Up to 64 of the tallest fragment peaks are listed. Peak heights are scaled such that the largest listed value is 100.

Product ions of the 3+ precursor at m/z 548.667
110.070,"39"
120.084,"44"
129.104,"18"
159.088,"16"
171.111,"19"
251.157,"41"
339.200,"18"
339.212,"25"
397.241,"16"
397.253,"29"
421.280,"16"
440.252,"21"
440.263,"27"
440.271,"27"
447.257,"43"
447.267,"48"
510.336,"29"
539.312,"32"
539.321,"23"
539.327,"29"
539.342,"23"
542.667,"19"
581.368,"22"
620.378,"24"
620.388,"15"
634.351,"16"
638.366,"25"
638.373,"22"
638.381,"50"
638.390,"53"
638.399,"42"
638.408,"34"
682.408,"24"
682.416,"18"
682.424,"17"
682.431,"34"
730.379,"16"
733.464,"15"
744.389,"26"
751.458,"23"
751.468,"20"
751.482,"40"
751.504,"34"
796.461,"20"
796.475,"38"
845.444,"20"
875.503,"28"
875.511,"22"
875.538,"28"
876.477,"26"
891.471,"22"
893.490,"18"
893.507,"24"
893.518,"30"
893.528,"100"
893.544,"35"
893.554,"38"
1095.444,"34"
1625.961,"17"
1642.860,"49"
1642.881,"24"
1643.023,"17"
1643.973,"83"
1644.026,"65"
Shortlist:
- TPLQVVLPNTALHLK, probability 99%
Modified residues: none
Molecular formula: C76H130N20O20
Matched intensity: 31%
Bond coverage: 9 of 14
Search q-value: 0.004
Species: Homo sapiens
Peak identities:
m/z 110.070: Imm-H
m/z 129.104: y1-H2O+
m/z 171.111: a2+
m/z 339.200: internal PLQ
m/z 397.253: y3+
m/z 440.252: b4+
m/z 447.267: y8++
m/z 510.336: y4+
m/z 539.321: b5+
m/z 542.667: p-H2O+++
m/z 581.368: y5+
m/z 620.378: b6-H2O+
m/z 638.390: b6+
m/z 682.424: y6+
m/z 733.464: b7-H2O+
m/z 751.468: b7+
m/z 796.461: y7+
m/z 875.511: y8-H2O+
m/z 876.477: y8-NH3+
m/z 893.518: y8+
m/z 1643.973: p+

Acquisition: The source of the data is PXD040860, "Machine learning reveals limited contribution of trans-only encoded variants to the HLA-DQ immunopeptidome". This one is from Homo sapiens. Conditions of this sample: run type: fraction series; strain: IHW09063; material: HLA-homozygous B lymphoblastoid cells; medium: RPMI with 15% fetal bovine serum and sodium pyruvate; extract: HLA-DQ-bound peptides (SPVL3 antibody affinity eluate); fraction: RP-HPLC fraction 23. Sample preparation did not include digestion with a protease. The instrument in this experiment was TripleTOF 5600.